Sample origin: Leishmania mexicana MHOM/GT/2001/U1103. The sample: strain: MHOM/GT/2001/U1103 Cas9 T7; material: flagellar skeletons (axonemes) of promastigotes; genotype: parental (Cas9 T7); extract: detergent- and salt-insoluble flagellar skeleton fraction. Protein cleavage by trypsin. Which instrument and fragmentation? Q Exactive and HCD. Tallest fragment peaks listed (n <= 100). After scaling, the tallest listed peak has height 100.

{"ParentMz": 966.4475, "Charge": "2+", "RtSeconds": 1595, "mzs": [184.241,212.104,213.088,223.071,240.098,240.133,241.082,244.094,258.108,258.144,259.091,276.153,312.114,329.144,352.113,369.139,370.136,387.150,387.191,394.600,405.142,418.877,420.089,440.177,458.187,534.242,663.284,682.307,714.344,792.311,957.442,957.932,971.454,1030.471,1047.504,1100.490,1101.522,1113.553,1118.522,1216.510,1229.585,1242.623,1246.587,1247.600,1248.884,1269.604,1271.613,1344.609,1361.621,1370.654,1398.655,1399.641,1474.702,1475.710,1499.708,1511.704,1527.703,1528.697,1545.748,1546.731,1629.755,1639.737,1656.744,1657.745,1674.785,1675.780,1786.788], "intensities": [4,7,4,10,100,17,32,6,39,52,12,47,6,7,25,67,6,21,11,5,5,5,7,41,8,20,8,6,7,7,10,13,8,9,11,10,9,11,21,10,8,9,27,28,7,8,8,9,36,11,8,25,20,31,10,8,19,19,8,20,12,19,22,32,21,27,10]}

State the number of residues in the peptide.
16 residues.

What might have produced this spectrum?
{"EQEALDQARVEEEEEK": "confident"}

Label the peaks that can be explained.
b2-H2O (240.098), b2-NH3 (241.082), int(DQ) (244.094), b2 (258.108), y2-H2O (258.144), int(EE) (259.091), y2 (276.153), int(QEA) (329.144), b3-H2O (369.139), b3 (387.150), y3-H2O (387.191), b4-H2O (440.177), b4 (458.187), y4 (534.242), y5 (663.284), y6 (792.311), precursor-H2O 2+ (957.442), precursor-NH3 2+ (957.932), y8-NH3 (1030.471), y8 (1047.504), y9-NH3 (1101.522), y9 (1118.522), y10-NH3 (1229.585), y10 (1246.587), y10 iso1 (1247.600), b11 (1269.604), y11-NH3 (1344.609), y11 (1361.621), a12 (1370.654), b12 (1398.655), y12 (1474.702), y12 iso1 (1475.710), b13 (1527.703), y13-NH3 (1528.697), y13 (1545.748), b14-NH3 (1639.737), b14 (1656.744), y14-NH3 (1657.745), y14 (1674.785), y14 iso1 (1675.780)

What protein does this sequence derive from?
I/6 autoantigen-like protein (LMXM_22_1460, E9AVX8), residues 164 to 179.

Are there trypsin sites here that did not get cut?
1; cleavage was missed after R9.